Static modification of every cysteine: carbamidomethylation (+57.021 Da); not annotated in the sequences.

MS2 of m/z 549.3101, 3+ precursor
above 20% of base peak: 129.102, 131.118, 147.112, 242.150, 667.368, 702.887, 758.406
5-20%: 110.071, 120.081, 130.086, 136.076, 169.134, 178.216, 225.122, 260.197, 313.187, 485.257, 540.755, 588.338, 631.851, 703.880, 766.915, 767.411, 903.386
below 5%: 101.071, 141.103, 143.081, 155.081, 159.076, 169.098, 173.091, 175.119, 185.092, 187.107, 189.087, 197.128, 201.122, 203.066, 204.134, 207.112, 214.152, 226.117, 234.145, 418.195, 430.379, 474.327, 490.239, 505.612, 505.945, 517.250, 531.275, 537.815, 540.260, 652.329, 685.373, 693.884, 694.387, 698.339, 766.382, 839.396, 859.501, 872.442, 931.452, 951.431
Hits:
* LQAASTSKQQETLIK, probability 0.99
Monoisotopic mass: 1644.9046 Da
Intensity explained: 60%
Cleavages seen: 10 of 14
Specificity: one end was not made by the enzyme
Order not shown by the fragments: S7-K8, Q9-E11, T12-L13
Assigned peaks: 702.887 (y13++), 242.150 (b2), 758.406 (y14-NH3++), 129.102 (y1-H2O), 667.368 (y12++), 147.112 (y1), 631.851 (y11++), 225.122 (b2-NH3), 767.411 (y14++ isotope), 313.187 (b3), 260.197 (y2), 766.915 (y14++), 588.338 (y10++), 130.086 (y1-NH3), 101.071 (Imm-Q), 859.501 (y7), 537.815 (y9++), 143.081 (internal-AA), 214.152 (a2), 474.327 (y4), 189.087 (internal-ST), 159.076 (internal-AS)

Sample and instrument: Sample details: run type: standard; material: synthetic tryptic peptide pool. Fragmentation by HCD; spectra measured on Orbitrap Fusion ETD. Material: synthetic peptides.